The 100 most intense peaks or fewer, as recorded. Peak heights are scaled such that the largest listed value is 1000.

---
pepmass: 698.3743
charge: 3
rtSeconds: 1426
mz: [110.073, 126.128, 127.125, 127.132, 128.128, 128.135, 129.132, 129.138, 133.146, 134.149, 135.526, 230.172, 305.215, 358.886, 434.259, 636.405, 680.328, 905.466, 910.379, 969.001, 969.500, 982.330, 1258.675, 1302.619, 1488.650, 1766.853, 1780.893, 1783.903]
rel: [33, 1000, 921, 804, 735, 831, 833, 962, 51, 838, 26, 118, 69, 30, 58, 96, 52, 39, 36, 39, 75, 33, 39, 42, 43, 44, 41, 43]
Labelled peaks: 126.13 reporter ion, 127.13 reporter ion, 127.13 reporter ion, 128.13 reporter ion, 128.14 reporter ion, 129.13 reporter ion, 129.14 reporter ion, 133.15 reporter ion, 134.15 reporter ion, 305.22 intact tag, 434.26 b1, 636.41 y3, 680.33 b3, 910.38 b5
Proposed sequence: [TMTpro]-EMDDDK[TMTpro]DANK[TMTpro]
Estimated probability: 0.90
Also possible: none close
Molecular formula: C69[13C]21H148N16[15N]6O31S
Share of listed intensity explained: 92%
Backbone bonds with an ion: 4 of 9
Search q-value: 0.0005
From protein: Double-stranded RNA-binding protein Staufen homolog 2 (Stau2, Q8CJ67)
Observed mass: 2092.101 Da
Stretches of unproven order: M2-D3, K6-D7, A8-K10

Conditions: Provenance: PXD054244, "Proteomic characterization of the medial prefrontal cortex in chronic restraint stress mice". Source species: Mus musculus. Sample details: material: medial prefrontal cortex. Digestion: trypsin. For these measurements the instrument was Orbitrap Fusion Lumos.